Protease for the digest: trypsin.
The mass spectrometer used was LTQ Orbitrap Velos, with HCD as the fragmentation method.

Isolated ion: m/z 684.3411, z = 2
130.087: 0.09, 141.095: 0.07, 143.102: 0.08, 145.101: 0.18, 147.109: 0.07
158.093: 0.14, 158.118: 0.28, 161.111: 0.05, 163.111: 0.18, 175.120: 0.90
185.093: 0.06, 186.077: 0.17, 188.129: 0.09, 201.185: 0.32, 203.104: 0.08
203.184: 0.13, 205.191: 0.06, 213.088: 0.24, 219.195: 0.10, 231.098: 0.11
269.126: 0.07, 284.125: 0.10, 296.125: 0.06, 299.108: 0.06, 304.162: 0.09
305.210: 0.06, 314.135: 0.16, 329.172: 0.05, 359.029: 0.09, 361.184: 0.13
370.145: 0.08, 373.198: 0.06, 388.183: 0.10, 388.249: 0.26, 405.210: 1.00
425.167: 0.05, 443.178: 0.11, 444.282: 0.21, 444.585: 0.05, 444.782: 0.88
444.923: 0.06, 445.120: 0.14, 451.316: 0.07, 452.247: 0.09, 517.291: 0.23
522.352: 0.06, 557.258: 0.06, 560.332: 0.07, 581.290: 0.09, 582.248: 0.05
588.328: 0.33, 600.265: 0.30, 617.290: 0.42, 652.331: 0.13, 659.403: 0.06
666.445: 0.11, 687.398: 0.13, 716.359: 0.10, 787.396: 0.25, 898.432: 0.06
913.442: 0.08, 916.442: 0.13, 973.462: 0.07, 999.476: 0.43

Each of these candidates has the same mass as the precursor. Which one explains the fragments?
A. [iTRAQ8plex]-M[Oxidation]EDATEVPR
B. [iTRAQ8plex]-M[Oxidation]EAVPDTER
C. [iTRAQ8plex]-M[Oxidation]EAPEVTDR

Answer: B
For the b and y ions, the match counts are 5 for A, 10 for B and 7 for C.

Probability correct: 0.99
What each peak is:
- 175.120: y1+
- 304.162: y2+
- 405.210: y3+
- 617.290: y5+
- 716.359: y6+
- 787.396: y7+
- 916.442: y8+
- 452.247: b1+
- 581.290: b2+
- 652.331: b3+
- 158.093: y1-NH3+
- 388.183: y3-NH3+
- 600.265: y5-NH3+
- 898.432: y8-H2O+
- 517.291: b2-CH4SO+
- 588.328: b3-CH4SO+
- 687.398: b4-CH4SO+
- 296.125: int(PDT-H2O)
- 314.135: int(PDT)
- 443.178: int(PDTE)
- 305.210: whole tag